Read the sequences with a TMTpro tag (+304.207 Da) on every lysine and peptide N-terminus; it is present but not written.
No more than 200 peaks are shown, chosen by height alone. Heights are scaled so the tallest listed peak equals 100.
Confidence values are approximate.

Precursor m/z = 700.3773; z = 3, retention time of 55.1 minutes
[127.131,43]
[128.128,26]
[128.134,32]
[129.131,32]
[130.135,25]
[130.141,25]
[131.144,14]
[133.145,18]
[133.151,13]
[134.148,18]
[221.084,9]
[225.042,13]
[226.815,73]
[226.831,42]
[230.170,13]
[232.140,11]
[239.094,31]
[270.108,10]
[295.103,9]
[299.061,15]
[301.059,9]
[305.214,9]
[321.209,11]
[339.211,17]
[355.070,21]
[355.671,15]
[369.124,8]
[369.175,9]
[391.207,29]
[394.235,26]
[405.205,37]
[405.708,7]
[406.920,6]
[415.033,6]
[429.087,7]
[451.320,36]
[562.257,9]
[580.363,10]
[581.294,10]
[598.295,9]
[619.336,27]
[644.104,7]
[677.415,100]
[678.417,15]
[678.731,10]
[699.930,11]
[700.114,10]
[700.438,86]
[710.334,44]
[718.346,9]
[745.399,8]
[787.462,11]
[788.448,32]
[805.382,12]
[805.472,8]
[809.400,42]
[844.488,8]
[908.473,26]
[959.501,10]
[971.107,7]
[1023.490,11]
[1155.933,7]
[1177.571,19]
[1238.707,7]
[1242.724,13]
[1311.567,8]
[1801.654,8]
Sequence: EM(ox)EVVDATVQPEK [very high, 99%]
Modifications: oxidation on M2 | Molecular formula: C78[13C]14H153N17[15N]4O31S | Theoretical neutral mass: 2098.1113 Da | Bonds covered: 9 of 12 | Precursor neutral mass: 2098.110 Da | Residues the ladder does not order: E1-M2, A7-V9
Fragment matches: {"451.320": "y_1", "580.363": "y_2", "677.415": "y_3", "339.211": "y_3^2", "805.472": "y_4", "581.294": "b_2", "710.334": "b_3", "809.400": "b_4", "908.473": "b_5", "1023.490": "b_6", "787.462": "y_4-H2O", "788.448": "y_4-NH3", "394.235": "y_4-H2O^2", "745.399": "b_4-CH4SO", "959.501": "b_6-CH4SO", "1177.571": "b_8-H2O", "305.214": "whole tag", "127.131": "reporter", "128.128": "reporter", "128.134": "reporter", "129.131": "reporter", "130.135": "reporter", "130.141": "reporter", "131.144": "reporter", "133.145": "reporter", "133.151": "reporter", "134.148": "reporter", "678.417": "y_3 iso1"}

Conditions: Peptides were produced with trypsin as the protease. Acquired on Orbitrap Fusion Lumos.